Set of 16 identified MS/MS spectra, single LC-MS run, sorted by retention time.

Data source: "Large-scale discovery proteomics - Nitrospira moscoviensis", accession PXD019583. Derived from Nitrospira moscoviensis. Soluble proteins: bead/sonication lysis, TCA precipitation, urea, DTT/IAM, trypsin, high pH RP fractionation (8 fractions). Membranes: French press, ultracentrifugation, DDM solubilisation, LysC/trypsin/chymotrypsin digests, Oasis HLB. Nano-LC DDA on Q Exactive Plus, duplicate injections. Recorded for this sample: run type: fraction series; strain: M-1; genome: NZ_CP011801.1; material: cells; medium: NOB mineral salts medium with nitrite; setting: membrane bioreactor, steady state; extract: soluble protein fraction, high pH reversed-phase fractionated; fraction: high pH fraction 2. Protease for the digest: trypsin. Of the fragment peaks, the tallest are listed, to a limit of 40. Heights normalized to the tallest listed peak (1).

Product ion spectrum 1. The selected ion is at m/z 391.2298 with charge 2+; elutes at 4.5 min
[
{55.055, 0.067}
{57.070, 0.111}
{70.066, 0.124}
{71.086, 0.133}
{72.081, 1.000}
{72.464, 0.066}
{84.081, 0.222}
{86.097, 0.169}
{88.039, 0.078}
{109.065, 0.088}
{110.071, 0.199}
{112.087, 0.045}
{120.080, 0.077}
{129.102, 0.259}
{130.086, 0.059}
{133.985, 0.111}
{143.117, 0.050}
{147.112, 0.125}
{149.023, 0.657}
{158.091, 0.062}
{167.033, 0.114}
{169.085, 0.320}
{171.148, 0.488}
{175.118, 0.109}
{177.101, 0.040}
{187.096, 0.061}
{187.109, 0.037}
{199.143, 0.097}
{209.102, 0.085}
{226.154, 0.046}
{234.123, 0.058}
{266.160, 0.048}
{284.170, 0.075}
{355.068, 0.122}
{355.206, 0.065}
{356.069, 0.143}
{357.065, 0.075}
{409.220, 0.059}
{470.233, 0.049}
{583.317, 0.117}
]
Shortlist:
* VVIDAHK (confidence 99%)
PTMs: none
Calculated monoisotopic mass: 780.4494 Da
Precursor mass error: -5.5 ppm
Protein's organism: Nitrospira moscoviensis
Precursor neutral mass: 780.445 Da
Annotation: y1 at 147.112, y2 at 284.170, y3 at 355.206, y4 at 470.233, y5 at 583.317, b2 at 199.143, y1-18 at 129.102, y1-17 at 130.086, y2-18 at 266.160, a2 at 171.148, internal AH at 209.102, V immonium at 72.081, K-17 immonium at 84.081, L/I immonium at 86.097, D immonium at 88.039, H immonium at 110.071

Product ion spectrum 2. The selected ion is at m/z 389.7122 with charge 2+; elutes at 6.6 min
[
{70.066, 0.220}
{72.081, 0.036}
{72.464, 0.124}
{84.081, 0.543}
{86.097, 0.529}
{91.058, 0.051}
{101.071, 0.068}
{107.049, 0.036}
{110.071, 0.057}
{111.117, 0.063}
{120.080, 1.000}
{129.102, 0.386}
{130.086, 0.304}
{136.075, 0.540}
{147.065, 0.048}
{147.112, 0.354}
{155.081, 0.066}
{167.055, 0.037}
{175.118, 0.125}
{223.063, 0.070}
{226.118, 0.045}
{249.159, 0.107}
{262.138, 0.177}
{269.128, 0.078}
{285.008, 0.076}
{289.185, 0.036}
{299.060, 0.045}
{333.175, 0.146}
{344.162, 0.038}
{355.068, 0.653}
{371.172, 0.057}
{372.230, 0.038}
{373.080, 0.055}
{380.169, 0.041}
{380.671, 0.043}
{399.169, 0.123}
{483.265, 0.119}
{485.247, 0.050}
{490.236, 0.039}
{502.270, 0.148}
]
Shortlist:
* (pyro)-QALGHAAK (confidence 90%)
PTMs: cyclisation to pyroglutamate on the N-terminus
Calculated monoisotopic mass: 777.4133 Da
Precursor mass error: -4.5 ppm
Protein's organism: Nitrospira moscoviensis
Precursor neutral mass: 777.410 Da
Annotation: y1 at 147.112, y3 at 289.185, y5 at 483.265, b5 at 490.236, y1-18 at 129.102, y1-17 at 130.086, a2 at 155.081, K-17 immonium at 84.081, L/I immonium at 86.097, Q immonium at 101.071, H immonium at 110.071

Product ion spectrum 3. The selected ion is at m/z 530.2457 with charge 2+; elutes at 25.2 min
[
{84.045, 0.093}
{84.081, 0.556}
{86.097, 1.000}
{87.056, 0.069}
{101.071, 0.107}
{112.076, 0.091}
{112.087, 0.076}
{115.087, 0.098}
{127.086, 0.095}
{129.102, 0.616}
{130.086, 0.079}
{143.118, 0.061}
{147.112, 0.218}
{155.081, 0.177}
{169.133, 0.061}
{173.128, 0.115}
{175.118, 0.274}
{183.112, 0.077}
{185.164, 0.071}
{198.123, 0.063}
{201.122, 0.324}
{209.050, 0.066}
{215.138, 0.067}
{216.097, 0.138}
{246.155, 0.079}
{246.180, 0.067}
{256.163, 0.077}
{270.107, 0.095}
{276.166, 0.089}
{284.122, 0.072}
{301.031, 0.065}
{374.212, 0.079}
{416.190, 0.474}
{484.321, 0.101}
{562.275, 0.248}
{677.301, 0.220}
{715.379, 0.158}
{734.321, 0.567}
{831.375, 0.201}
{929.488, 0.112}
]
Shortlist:
* LDPGDGMQAR (confidence 99%)
PTMs: none
Calculated monoisotopic mass: 1058.4815 Da
Precursor mass error: -4.4 ppm
Protein's organism: Nitrospira moscoviensis
Precursor neutral mass: 1058.477 Da
Annotation: y1 at 175.118, y2 at 246.155, y3 at 374.212, y5 at 562.275, y6 at 677.301, y7 at 734.321, y8 at 831.375, y8^2 at 416.190, a2 at 201.122, internal PG-28 at 127.086, internal PG at 155.081, internal DPG at 270.107, Q-17 immonium at 84.045, L/I immonium at 86.097, Q immonium at 101.071, R-17 immonium at 112.087

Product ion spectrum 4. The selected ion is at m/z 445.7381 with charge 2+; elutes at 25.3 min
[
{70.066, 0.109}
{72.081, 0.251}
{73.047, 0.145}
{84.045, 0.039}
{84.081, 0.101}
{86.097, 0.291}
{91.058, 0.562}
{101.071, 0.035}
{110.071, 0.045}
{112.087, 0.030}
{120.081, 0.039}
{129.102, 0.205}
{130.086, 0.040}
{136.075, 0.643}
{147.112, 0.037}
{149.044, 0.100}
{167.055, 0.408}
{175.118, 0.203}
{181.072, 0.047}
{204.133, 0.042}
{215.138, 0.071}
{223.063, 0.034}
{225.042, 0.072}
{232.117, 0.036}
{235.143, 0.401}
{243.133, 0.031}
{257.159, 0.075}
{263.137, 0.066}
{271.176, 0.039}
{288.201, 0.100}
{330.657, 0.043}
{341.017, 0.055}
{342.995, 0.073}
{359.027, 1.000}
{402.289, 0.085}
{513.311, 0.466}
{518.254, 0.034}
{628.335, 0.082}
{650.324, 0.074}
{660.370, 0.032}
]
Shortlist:
* YVDPAAVR (confidence 90%)
PTMs: none
Calculated monoisotopic mass: 889.4658 Da
Precursor mass error: -4.6 ppm
Protein's organism: Nitrospira moscoviensis
Precursor neutral mass: 889.462 Da
Annotation: y1 at 175.118, y5 at 513.311, y5^2 at 257.159, y6 at 628.335, b2 at 263.137, a2 at 235.143, P immonium at 70.066, V immonium at 72.081, R-17 immonium at 112.087, Y immonium at 136.075

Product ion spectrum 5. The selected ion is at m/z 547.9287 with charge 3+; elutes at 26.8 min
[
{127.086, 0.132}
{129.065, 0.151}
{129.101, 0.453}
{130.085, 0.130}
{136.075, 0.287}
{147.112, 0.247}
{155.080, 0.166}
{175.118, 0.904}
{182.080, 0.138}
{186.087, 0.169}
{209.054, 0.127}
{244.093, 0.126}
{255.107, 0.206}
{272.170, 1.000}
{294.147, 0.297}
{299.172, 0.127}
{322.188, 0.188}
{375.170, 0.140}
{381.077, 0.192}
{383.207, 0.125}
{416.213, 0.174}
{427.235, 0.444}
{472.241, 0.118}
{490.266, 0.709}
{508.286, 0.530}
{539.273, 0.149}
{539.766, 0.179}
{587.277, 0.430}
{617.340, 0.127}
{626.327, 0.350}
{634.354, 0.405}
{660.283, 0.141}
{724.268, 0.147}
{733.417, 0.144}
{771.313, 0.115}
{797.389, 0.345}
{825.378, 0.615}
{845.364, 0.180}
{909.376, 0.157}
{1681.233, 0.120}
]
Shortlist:
* KQYTLVGQDEADM(ox)K (confidence 90%)
PTMs: oxidation on M13
Calculated monoisotopic mass: 1640.7716 Da
Precursor mass error: -4.5 ppm
Protein's organism: Nitrospira moscoviensis
Precursor neutral mass: 1640.764 Da
Annotation: y1 at 147.112, y2 at 294.147, y6 at 724.268, y8 at 909.376, b5 at 634.354, b6 at 733.417, y1-18 at 129.101, y1-17 at 130.085, y4-64 at 416.213, y6-64 at 660.283, y8-64 at 845.364, b5-17 at 617.340, Y immonium at 136.075

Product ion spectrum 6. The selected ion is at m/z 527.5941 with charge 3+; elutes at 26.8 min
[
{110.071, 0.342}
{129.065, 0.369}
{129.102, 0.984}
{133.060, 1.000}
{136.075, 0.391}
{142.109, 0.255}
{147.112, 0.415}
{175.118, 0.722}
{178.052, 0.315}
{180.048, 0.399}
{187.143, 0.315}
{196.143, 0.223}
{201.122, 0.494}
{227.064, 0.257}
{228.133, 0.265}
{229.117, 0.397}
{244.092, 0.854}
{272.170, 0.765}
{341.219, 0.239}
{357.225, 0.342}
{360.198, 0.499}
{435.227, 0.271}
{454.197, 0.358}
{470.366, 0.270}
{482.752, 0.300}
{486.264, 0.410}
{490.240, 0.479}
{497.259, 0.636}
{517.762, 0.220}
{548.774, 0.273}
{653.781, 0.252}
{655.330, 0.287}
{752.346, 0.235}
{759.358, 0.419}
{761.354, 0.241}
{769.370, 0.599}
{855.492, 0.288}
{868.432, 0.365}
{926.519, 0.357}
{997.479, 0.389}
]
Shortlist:
* DQQLVEVNSAHGAGR (confidence 99%)
PTMs: none
Calculated monoisotopic mass: 1579.7703 Da
Precursor mass error: -6.2 ppm
Protein's organism: Nitrospira moscoviensis
Precursor neutral mass: 1579.760 Da
Annotation: y1 at 175.118, y4 at 360.198, y5 at 497.259, y7 at 655.330, y8 at 769.370, y9 at 868.432, y10 at 997.479, y11^2 at 548.774, b2 at 244.092, y8-17 at 752.346, y10-18^2 at 490.240, b2-17 at 227.064, internal QLV at 341.219, H immonium at 110.071

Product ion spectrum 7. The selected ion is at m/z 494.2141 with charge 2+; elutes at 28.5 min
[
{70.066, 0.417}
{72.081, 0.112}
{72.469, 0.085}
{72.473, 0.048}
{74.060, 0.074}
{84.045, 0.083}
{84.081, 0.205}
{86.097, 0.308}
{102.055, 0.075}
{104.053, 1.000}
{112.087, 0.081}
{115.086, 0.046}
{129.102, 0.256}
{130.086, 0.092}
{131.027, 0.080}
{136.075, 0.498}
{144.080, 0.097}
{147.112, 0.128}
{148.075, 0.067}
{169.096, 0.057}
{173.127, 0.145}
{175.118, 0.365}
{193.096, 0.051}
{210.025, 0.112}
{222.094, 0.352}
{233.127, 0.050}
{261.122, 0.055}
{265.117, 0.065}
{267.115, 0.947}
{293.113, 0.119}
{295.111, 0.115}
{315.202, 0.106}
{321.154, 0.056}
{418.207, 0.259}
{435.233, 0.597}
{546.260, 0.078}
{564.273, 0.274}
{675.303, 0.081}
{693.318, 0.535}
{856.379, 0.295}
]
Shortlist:
* MYEEPYR (confidence 99%)
PTMs: none
Calculated monoisotopic mass: 986.4168 Da
Precursor mass error: -3.2 ppm
Protein's organism: Nitrospira moscoviensis
Precursor neutral mass: 986.414 Da
Annotation: y1 at 175.118, y3 at 435.233, y4 at 564.273, y5 at 693.318, y6 at 856.379, b2 at 295.111, y2-17 at 321.154, y3-17 at 418.207, y4-18 at 546.260, y5-18 at 675.303, a2 at 267.115, internal PY-28 at 233.127, internal PY at 261.122, internal YE-28 at 265.117, internal YE at 293.113, P immonium at 70.066, E-18 immonium at 84.045, E immonium at 102.055, M immonium at 104.053, R-17 immonium at 112.087, Y immonium at 136.075

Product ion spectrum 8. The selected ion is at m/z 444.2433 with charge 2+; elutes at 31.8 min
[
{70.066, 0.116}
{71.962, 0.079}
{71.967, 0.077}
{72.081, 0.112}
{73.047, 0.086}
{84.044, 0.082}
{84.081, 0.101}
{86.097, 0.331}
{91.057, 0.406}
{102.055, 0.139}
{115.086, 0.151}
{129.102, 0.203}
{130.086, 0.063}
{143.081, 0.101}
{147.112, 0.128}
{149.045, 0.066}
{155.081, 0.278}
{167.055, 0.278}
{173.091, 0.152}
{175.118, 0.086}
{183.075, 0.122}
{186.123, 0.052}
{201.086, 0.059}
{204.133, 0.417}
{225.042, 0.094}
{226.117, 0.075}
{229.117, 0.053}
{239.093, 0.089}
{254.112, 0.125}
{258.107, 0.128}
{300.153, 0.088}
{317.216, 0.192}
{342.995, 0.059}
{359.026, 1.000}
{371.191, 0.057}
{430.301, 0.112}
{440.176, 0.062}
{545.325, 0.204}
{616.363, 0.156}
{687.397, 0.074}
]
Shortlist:
* EAAADLLGK (confidence 99%)
PTMs: none
Calculated monoisotopic mass: 886.4760 Da
Precursor mass error: -4.4 ppm
Protein's organism: Nitrospira moscoviensis
Precursor neutral mass: 886.472 Da
Annotation: y1 at 147.112, y2 at 204.133, y3 at 317.216, y4 at 430.301, y5 at 545.325, y6 at 616.363, y7 at 687.397, b2 at 201.086, y1-18 at 129.102, y1-17 at 130.086, y2-18 at 186.123, b2-18 at 183.075, b3-18 at 254.112, b5-18 at 440.176, a1 at 102.055, a2 at 173.091, internal AAD at 258.107, internal ADL at 300.153, internal AADL at 371.191, E-18 immonium at 84.044, K-17 immonium at 84.081, L/I immonium at 86.097

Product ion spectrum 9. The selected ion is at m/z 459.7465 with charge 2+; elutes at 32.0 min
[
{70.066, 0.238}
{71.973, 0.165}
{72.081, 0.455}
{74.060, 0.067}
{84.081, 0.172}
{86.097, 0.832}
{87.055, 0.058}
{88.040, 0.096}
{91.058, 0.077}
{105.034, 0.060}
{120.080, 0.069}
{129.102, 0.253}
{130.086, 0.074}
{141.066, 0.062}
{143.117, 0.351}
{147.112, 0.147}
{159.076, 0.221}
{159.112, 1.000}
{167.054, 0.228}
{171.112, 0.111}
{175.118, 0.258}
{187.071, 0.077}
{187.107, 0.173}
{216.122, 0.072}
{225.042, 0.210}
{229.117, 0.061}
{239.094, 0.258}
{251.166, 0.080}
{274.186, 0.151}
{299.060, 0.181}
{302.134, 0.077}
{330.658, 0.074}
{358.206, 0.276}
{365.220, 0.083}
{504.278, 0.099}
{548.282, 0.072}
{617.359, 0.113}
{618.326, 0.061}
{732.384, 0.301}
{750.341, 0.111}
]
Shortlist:
* SVDLTEVR (confidence 99%)
PTMs: none
Calculated monoisotopic mass: 917.4818 Da
Precursor mass error: -3.7 ppm
Protein's organism: Nitrospira moscoviensis
Precursor neutral mass: 917.478 Da
Annotation: y1 at 175.118, y2 at 274.186, y4 at 504.278, y5 at 617.359, y6 at 732.384, b2 at 187.107, b3 at 302.134, a2 at 159.112, internal DL at 229.117, V immonium at 72.081, T immonium at 74.060, L/I immonium at 86.097, D immonium at 88.040

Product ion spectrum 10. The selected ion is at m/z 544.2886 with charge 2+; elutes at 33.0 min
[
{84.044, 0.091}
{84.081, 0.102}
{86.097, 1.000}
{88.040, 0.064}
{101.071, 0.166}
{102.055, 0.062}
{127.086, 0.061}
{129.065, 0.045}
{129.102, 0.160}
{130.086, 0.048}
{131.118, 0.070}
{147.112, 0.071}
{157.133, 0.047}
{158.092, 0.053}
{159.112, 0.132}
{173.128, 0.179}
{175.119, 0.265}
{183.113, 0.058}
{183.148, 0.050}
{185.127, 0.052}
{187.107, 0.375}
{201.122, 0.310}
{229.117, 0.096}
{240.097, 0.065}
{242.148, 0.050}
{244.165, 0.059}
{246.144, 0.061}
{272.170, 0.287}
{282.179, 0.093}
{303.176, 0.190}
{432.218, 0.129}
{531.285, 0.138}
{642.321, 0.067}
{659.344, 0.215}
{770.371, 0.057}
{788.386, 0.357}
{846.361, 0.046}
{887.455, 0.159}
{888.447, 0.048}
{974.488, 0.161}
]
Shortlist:
* LSVEQVEQR (confidence 99%)
PTMs: none
Calculated monoisotopic mass: 1086.5669 Da
Precursor mass error: -3.9 ppm
Protein's organism: Nitrospira moscoviensis
Precursor neutral mass: 1086.563 Da
Annotation: y1 at 175.119, y2 at 303.176, y3 at 432.218, y4 at 531.285, y5 at 659.344, y6 at 788.386, y7 at 887.455, y8 at 974.488, b2 at 201.122, y1-17 at 158.092, y5-17 at 642.321, y6-18 at 770.371, b2-18 at 183.113, b3-18 at 282.179, a2 at 173.128, internal SV-28 at 159.112, internal SV at 187.107, internal VE at 229.117, E-18 immonium at 84.044, L/I immonium at 86.097, Q immonium at 101.071, E immonium at 102.055

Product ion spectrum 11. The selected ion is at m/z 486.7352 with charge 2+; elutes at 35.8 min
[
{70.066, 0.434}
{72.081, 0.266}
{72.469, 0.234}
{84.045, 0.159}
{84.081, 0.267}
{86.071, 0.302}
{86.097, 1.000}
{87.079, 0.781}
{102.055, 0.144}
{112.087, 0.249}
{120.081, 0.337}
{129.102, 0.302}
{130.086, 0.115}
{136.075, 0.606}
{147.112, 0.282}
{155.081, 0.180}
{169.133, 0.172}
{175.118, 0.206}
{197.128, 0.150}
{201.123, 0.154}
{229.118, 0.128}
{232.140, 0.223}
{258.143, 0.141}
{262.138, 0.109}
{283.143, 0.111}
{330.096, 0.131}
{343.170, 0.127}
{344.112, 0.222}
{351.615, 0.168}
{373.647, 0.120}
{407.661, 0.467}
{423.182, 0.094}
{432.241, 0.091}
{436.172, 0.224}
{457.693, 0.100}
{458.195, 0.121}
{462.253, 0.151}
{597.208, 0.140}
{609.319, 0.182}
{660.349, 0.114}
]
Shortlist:
* EAYFSVEK (confidence 90%)
PTMs: none
Calculated monoisotopic mass: 971.4600 Da
Precursor mass error: -4.3 ppm
Protein's organism: Nitrospira moscoviensis
Precursor neutral mass: 971.456 Da
Annotation: y1 at 147.112, y4 at 462.253, y5 at 609.319, y1-18 at 129.102, y1-17 at 130.086, y2-18 at 258.143, a1 at 102.055, V immonium at 72.081, E-18 immonium at 84.045, K-17 immonium at 84.081, F immonium at 120.081, Y immonium at 136.075

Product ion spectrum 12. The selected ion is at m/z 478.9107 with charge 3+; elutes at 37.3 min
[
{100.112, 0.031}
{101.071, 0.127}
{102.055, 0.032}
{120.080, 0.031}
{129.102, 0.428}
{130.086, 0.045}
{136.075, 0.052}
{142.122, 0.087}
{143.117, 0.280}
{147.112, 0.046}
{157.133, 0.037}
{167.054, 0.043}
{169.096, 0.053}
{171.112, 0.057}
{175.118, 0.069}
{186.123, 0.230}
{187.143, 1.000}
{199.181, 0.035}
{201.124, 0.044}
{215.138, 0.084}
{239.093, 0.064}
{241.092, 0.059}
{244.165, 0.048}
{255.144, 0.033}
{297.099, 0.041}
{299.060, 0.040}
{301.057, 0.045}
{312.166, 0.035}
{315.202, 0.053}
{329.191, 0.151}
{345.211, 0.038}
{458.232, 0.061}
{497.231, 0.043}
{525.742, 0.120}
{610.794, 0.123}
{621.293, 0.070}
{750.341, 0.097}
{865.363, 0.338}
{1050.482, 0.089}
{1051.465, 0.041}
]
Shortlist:
* TIGLGKDEYEGPR (confidence 99%)
PTMs: none
Calculated monoisotopic mass: 1433.7151 Da
Precursor mass error: -3.3 ppm
Protein's organism: Nitrospira moscoviensis
Precursor neutral mass: 1433.710 Da
Annotation: y1 at 175.118, y3 at 329.191, y4 at 458.232, y5 at 621.293, y6 at 750.341, y7 at 865.363, y8^2 at 497.231, y9 at 1050.482, y9^2 at 525.742, y11^2 at 610.794, b2 at 215.138, y2-17 at 255.144, y3-17 at 312.166, a2 at 187.143, a3 at 244.165, internal IG-28 at 143.117, internal IG at 171.112, internal GK at 186.123, E immonium at 102.055, Y immonium at 136.075

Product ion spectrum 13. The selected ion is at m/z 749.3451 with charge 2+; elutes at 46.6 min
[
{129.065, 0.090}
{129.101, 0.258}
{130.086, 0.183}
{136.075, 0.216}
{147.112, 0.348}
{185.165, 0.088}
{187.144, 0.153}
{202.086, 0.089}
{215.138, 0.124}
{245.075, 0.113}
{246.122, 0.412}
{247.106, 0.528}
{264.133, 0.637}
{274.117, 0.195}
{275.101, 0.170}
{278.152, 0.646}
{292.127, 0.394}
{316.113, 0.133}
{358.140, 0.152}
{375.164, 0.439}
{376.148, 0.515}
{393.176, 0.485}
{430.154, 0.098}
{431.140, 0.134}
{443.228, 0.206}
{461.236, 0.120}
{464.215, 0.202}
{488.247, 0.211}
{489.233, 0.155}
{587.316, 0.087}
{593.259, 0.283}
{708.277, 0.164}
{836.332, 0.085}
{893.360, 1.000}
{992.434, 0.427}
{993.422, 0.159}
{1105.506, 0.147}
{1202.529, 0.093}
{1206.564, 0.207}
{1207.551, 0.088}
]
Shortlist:
* QYTLVGQDEADMK (confidence 99%)
PTMs: none
Calculated monoisotopic mass: 1496.6817 Da
Precursor mass error: -4.0 ppm
Protein's organism: Nitrospira moscoviensis
Precursor neutral mass: 1496.676 Da
Annotation: y1 at 147.112, y2 at 278.152, y4 at 464.215, y5 at 593.259, y6 at 708.277, y7 at 836.332, y8 at 893.360, y9 at 992.434, y11 at 1206.564, b2 at 292.127, b3 at 393.176, b10 at 1105.506, y1-18 at 129.101, y1-17 at 130.086, b2-18 at 274.117, b2-17 at 275.101, b3-18 at 375.164, b3-17 at 376.148, b4-18 at 488.247, b4-17 at 489.233, b5-18 at 587.316, b11-18 at 1202.529, a2 at 264.133, internal TL-28 at 187.144, internal TL at 215.138, internal DE at 245.075, internal DEA at 316.113, internal GQDE at 430.154, internal DEAD at 431.140, Y immonium at 136.075

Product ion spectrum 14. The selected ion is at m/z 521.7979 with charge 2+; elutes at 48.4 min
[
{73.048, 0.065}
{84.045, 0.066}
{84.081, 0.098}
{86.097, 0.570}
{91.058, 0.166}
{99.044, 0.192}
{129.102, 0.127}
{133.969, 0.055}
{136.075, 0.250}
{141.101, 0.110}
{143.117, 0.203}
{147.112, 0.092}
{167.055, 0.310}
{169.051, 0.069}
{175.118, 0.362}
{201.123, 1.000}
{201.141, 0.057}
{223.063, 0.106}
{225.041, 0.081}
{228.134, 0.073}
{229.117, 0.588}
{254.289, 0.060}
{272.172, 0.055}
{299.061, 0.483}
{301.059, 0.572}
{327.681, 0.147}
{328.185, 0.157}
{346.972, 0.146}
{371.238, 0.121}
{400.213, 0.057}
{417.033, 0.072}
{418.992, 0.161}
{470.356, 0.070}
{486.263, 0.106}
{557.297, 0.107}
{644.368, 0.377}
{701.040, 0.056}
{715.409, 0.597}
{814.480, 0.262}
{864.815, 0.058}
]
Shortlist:
* DIVAGGIIER (confidence 90%)
PTMs: none
Calculated monoisotopic mass: 1041.5819 Da
Precursor mass error: -0.6 ppm
Protein's organism: Nitrospira moscoviensis
Precursor neutral mass: 1041.581 Da
Annotation: y1 at 175.118, y6 at 644.368, y7 at 715.409, y8 at 814.480, b2 at 229.117, b3 at 328.185, y3-17 at 400.213, a2 at 201.123, internal VAG at 228.134, E-18 immonium at 84.045, L/I immonium at 86.097

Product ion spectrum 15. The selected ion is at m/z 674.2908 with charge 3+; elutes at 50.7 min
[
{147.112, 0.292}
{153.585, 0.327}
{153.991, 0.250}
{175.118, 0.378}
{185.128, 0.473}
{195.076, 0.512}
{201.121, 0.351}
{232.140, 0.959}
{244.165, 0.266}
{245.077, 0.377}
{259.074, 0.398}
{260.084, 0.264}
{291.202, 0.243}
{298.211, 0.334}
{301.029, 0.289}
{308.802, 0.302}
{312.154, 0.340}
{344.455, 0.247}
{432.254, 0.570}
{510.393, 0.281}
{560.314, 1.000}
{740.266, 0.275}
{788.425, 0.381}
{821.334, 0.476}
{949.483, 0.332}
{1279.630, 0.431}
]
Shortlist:
* (pyro)-QM(ox)DEYHASQGSLDQSLGR (confidence 90%)
PTMs: cyclisation to pyroglutamate on the N-terminus and oxidation on M2
Calculated monoisotopic mass: 2019.8592 Da
Precursor mass error: -4.3 ppm
Protein's organism: Nitrospira moscoviensis
Precursor neutral mass: 2019.851 Da
Annotation: y1 at 175.118, y2 at 232.140, y4 at 432.254, y5 at 560.314, y7 at 788.425, b2 at 259.074, b2-64 at 195.076

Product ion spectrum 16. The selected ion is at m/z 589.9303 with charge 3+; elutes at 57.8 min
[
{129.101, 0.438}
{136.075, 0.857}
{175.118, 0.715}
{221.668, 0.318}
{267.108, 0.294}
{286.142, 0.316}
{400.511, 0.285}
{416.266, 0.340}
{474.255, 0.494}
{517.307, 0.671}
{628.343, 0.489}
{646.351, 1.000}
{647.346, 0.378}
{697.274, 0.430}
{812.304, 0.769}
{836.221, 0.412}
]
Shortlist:
* DSEEHVDYFETQLR (confidence 90%)
PTMs: none
Calculated monoisotopic mass: 1766.7748 Da
Precursor mass error: -3.2 ppm
Protein's organism: Nitrospira moscoviensis
Precursor neutral mass: 1766.769 Da
Annotation: y1 at 175.118, y3 at 416.266, y4 at 517.307, y5 at 646.351, b6 at 697.274, b7 at 812.304, y5-18 at 628.343, internal EH at 267.108, Y immonium at 136.075